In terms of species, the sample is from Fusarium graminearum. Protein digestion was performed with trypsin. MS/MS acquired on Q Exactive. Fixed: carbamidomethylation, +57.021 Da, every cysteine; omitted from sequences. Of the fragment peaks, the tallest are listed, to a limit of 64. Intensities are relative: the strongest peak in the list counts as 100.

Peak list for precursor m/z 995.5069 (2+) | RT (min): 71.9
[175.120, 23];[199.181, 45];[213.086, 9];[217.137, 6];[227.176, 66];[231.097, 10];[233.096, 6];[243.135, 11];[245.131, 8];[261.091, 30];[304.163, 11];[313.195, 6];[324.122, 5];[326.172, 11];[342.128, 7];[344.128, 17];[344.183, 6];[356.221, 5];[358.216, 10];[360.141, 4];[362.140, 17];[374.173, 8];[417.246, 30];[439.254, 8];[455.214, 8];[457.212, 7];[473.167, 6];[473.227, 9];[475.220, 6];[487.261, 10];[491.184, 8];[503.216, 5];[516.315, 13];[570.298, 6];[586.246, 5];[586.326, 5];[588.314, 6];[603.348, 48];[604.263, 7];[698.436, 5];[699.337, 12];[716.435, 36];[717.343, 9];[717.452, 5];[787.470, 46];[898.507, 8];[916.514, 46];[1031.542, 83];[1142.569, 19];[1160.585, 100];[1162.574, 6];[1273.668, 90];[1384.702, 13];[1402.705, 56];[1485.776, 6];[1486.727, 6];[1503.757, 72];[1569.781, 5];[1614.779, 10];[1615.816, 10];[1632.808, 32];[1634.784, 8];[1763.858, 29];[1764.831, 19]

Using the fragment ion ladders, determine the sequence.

The precursor, m/z 995.5069 with charge state 2+, has neutral mass 1988.999 Da.

y-ion series, C-terminus onward, starting at 19.018 (water plus a proton):
y1 175.120: +156.102 = R
y2 304.163: +129.043 = E
y3 417.246: +113.083 = L/I
y4 516.315: +99.069 = V
y5 603.348: +87.033 = S
y6 716.435: +113.087 = L/I
y7 787.470: +71.035 = A
y8 916.514: +129.044 = E
y9 1031.542: +115.028 = D
y10 1160.585: +129.043 = E
y11 1273.668: +113.083 = L/I
y12 1402.705: +129.037 = E
y13 1503.757: +101.052 = T
y14 1632.808: +129.051 = E
y15 1763.858: +131.050 = M
From the last y ion up to MH+: 226.15 = a mass that would fit L/I + L/I

We read the b series from the N-terminus, starting from a proton (1.007):
b2 227.176: +226.169 = a mass that would fit L/I + L/I
b3 358.216: +131.040 = M
b4 487.261: +129.045 = E
b5 588.314: +101.053 = T

Putting the steps together: <gap 226.169>METELEDEALSVLER. This is not a full sequence. L is written for L/I.

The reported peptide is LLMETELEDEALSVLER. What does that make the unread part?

LL weighs 226.168, for the gap of 226.169.
Total: 1988.998 Da calculated, 1988.999 Da from the precursor.

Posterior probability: 0.99
Fragment annotation: y1 175.120; a2 199.181; internal-ET-H2O 213.086; internal-LM-CO 217.137; b2 227.176; internal-ET 231.097; internal-ME-CO 233.096; internal-EL 243.135; internal-LM 245.131; internal-ME 261.091; y2 304.163; internal-TEL-H2O 326.172; internal-ETE-H2O 342.128; internal-MET-H2O 344.128; internal-TEL 344.183; b3 358.216; internal-ETE 360.141; internal-MET 362.140; internal-LME 374.173; y3 417.246; internal-ETEL 473.227; internal-LMET 475.220; b4 487.261; internal-METE 491.184; y4 516.315; b5-H2O 570.298; y5-NH3 586.326; b5 588.314; y5 603.348; b6-H2O 699.337; y6 716.435; y7 787.470; y8-H2O 898.507; y8 916.514; y9 1031.542; y10-H2O 1142.569; y10 1160.585; y11 1273.668; y12-H2O 1384.702; y12 1402.705; y13-NH3 1486.727; y13 1503.757; y14-H2O 1614.779; y14 1632.808; y15 1763.858